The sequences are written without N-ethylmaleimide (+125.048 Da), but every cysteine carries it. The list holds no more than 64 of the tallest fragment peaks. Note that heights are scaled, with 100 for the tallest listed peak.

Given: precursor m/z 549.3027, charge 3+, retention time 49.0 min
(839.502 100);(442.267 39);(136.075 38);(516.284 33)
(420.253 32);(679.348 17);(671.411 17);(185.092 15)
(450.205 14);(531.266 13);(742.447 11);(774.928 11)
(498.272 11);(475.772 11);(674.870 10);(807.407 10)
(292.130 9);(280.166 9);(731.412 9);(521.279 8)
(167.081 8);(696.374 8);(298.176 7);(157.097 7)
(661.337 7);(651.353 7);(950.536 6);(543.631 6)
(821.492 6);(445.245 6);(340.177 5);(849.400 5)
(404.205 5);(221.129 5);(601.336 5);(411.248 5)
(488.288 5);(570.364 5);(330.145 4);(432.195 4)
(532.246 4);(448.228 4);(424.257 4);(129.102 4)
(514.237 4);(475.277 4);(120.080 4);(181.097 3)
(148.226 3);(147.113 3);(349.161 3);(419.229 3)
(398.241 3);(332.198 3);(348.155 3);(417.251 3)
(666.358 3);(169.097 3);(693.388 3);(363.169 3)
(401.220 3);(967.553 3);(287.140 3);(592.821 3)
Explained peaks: [(120.080, "Imm-F"), (129.102, "y1-18"), (136.075, "Imm-Y"), (147.113, "y1"), (157.097, "a2"), (167.081, "b2-18"), (169.097, "internal PA"), (185.092, "b2"), (280.166, "b3-18"), (292.130, "internal YQ"), (298.176, "b3"), (332.198, "internal LFA"), (363.169, "internal AYQ"), (398.241, "internal PATK"), (411.248, "y8-18^2"), (417.251, "a4"), (419.229, "internal SLFA"), (420.253, "y8^2"), (424.257, "y4-18"), (442.267, "y4"), (445.245, "b4"), (475.277, "y9-18^2"), (475.772, "y9-17^2"), (488.288, "a5"), (498.272, "b5-18"), (516.284, "b5"), (543.631, "prec-17^3"), (570.364, "y5"), (592.821, "y11-17^2"), (601.336, "y11^2"), (651.353, "b12^2"), (661.337, "b6-18"), (666.358, "y12-17^2"), (671.411, "y6"), (674.870, "y12^2"), (679.348, "b6"), (731.412, "y13^2"), (742.447, "y7"), (774.928, "y14^2"), (807.407, "b7"), (821.492, "y8-18"), (839.502, "y8"), (950.536, "y9-17"), (967.553, "y9")]
Best match: PSLFAYQPATKPPTK
Confidence: secure, 99%
Mods: none
Molecular formula: C78H120N18O21
Calculated monoisotopic mass: 1644.8875 Da
Error: -0.8 ppm
Intensity explained: 83%
Cleavages seen: 13 of 14
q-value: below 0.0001
Neutral mass: 1644.886 Da

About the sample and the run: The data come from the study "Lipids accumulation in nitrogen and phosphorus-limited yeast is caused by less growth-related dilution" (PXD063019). Species in the dataset: Yarrowia lipolytica and Rhodotorula toruloides. Cleaved with trypsin. The peptide ions were fragmented by HCD.